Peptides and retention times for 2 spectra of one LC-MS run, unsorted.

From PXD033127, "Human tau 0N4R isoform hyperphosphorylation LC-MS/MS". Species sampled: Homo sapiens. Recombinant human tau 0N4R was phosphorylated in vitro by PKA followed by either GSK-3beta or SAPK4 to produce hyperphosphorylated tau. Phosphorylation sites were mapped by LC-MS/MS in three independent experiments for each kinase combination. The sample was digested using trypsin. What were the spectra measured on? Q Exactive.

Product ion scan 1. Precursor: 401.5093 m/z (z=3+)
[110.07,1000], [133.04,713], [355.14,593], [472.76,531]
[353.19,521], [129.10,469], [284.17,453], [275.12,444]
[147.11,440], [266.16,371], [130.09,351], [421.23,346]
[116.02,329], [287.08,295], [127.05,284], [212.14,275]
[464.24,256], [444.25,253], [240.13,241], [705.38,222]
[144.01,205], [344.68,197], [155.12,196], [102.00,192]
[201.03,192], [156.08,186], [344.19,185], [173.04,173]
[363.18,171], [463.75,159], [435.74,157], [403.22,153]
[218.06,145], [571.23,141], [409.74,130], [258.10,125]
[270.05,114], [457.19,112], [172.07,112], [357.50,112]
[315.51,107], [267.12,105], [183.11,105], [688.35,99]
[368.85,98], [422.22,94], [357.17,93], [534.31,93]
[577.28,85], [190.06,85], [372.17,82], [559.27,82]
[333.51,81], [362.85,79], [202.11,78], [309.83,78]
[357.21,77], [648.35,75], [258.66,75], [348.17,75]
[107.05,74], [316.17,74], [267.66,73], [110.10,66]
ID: C(cam)GS(ph)LGNIHHK
Certainty: very high, 99%
Annotation: y1 +K (147.11), y2 +H (284.17), y3 +H (421.23), y4 +I (534.31), y4²⁺ (267.66), y5 +N (648.35), y6 +G (705.38), y6²⁺ (353.19), y7²⁺ +L (409.74), y9³⁺ +GS(ph) (348.17), b2 +C(cam)G (218.06), y1-H2O (129.10), y1-NH3 (130.09), y2-H2O (266.16), y3-H2O (403.22), y6-NH3 (688.35), y6-NH3²⁺ (344.68), y8-H3PO4²⁺ (444.25), y9-H3PO4²⁺ (472.76), b3-H3PO4 (287.08), b5-H3PO4 (457.19), b6-H3PO4 (571.23), a1 (133.04), a2 (190.06), precursor-H3PO4³⁺ (368.85), internal-GN (172.07), internal-HH (275.12), imm H (110.07)
Elution time: 14.9 minutes

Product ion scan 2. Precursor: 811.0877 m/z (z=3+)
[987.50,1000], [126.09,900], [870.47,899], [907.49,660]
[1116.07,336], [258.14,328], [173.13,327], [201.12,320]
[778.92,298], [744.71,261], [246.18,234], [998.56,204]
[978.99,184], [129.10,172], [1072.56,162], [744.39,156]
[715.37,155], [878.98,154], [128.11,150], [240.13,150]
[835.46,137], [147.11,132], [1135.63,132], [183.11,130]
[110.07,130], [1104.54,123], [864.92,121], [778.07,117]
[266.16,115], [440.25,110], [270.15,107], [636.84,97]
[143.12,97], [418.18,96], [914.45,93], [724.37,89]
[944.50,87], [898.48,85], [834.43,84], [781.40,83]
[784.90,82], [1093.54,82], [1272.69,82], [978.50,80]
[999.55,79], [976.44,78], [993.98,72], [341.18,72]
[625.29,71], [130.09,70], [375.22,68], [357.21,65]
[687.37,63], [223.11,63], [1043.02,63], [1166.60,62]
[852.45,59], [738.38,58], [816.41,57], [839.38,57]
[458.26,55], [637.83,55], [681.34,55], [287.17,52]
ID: VTSK(ac)C(cam)GSLGNIHHKPGGGQVEVK
Certainty: high, 90%
Annotation: y1 +K (147.11), y2 +V (246.18), y3 +E (375.22), y9 (870.47), y10 +K (998.56), y11 +H (1135.63), y12 +H (1272.69), y12²⁺ (636.84), y15²⁺ +GNI (778.92), y16²⁺ +L (835.46), y17²⁺ +S (878.98), y18²⁺ +G (907.49), y19²⁺ +C(cam) (987.50), y20²⁺ +K(ac) (1072.56), y20³⁺ (715.37), y21²⁺ +S (1116.07), y21³⁺ (744.39), y22²⁺ +T (1166.60), y22³⁺ (778.07), b2 +VT (201.12), b4 +SK(ac) (458.26), b14²⁺ (781.40), b21²⁺ (1093.54), y1-H2O (129.10), y1-NH3 (130.09), y3-H2O (357.21), y18-H2O²⁺ (898.48), y19-H2O²⁺ (978.50), y19-NH3²⁺ (978.99), b2-H2O (183.11), b3-H2O (270.15), b4-H2O (440.25), a2 (173.13), internal-SK(ac)-H2O (240.13), internal-SK(ac) (258.14), internal-HK (266.16), internal-SK(ac)C(cam) (418.18), imm H (110.07), imm K(ac)-NH3 (126.09), imm K(ac) (143.12), y21³⁺ 13C (744.71)
Elution time: 17.6 minutes